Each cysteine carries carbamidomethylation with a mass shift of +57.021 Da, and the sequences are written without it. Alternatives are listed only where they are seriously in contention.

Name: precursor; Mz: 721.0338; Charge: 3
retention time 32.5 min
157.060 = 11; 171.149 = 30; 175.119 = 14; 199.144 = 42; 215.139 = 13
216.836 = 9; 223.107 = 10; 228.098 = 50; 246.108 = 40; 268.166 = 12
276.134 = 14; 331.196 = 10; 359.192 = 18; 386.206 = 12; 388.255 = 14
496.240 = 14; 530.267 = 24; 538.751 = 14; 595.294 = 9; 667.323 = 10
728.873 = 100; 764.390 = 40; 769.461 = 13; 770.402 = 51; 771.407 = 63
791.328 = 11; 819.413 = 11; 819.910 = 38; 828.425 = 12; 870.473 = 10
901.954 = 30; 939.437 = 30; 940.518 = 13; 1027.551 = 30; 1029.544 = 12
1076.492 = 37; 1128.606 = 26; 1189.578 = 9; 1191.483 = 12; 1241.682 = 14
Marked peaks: b2-H2O (157.060), y1 (175.119), b3-H2O (228.098), b3 (246.108), PGL internal (268.166), FQ internal (276.134), a4 (331.196), b4 (359.192), y5 (530.267), y10²⁺ (538.751), y11²⁺ (595.294), y6 (667.323), y14²⁺ (728.873), y15²⁺ (764.390), y16-H2O²⁺ (819.413), y16-NH3²⁺ (819.910), y16²⁺ (828.425), y17²⁺ (901.954), y9 (939.437), y10 (1076.492), y11 (1189.578)
Interpretation: SSALFQAPGLIHGSQHPNSGR
Probability: 99%
Elemental formula: C93H145N31O29 | Precursor mass error: -1.3 ppm | Backbone bonds with an ion: 11 of 20 | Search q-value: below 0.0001 | Order taken from the database: S1-A3, P8-L10, G13-Q15, P17-G20

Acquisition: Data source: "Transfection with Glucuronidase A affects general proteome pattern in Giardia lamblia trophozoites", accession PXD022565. The specimen is from Giardia duodenalis assemblage B. Trophozoite pellets lysed in 8 M urea, reduced, alkylated, acetone precipitated, trypsin digested; 500 ng injected in triplicate on EASY-nLC 1000 C18 60 min gradient, Q Exactive HF, top-15 data-dependent acquisition. Recorded for this sample: strain: WBC6; material: trophozoites; genotype: wild type (untransfected); medium: modified TYI-S-33. The proteins had been digested by trypsin. Spectra were acquired by HCD fragmentation; the instrument was Q Exactive HF.